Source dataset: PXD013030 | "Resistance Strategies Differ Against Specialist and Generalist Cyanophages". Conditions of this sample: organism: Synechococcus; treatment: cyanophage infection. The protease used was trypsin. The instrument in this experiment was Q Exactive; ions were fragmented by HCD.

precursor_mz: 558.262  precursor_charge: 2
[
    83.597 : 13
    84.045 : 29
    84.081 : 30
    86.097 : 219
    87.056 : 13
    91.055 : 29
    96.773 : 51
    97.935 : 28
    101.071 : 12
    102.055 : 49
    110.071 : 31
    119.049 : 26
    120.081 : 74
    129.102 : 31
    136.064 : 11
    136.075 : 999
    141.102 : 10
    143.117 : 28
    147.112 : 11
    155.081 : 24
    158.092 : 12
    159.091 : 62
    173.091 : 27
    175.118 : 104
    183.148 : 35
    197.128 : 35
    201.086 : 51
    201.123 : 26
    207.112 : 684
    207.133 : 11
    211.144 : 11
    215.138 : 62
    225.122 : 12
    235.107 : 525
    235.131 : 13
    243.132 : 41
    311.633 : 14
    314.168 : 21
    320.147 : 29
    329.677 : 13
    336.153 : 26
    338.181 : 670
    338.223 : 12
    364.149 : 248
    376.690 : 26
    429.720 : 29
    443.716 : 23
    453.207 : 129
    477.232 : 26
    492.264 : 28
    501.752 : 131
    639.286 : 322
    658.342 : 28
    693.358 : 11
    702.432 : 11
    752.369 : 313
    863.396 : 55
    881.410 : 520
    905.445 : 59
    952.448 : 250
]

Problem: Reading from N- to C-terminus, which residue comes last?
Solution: R, arginine.

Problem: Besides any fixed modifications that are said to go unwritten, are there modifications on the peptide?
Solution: Nope.

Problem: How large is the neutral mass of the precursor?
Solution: 1114.509 Da, found by subtracting 1.00728 from the m/z and multiplying the difference by 2.

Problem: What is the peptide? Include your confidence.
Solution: YAELWDYR, probability 0.99

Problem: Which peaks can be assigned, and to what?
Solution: E-H2O immonium (84.045) | L/I immonium (86.097) | E immonium (102.055) | Y immonium (136.075) | y1-NH3 (158.092) | W immonium (159.091) | internal AE-CO (173.091) | y1 (175.118) | internal AE (201.086) | a2 (207.112) | internal EL-CO (215.138) | internal EL-H2O (225.122) | b2 (235.107) | internal EL (243.132) | y4-NH3²⁺ (311.633) | internal AEL (314.168) | y4²⁺ (320.147) | a3 (336.153) | y2 (338.181) | b3 (364.149) | y5²⁺ (376.690) | y3 (453.207) | b4 (477.232) | y4 (639.286) | y5 (752.369) | y6-H2O (863.396) | y6 (881.410) | y7 (952.448)

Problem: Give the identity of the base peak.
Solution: mz=136.075; ion=Y immonium; description=the immonium ion of tyrosine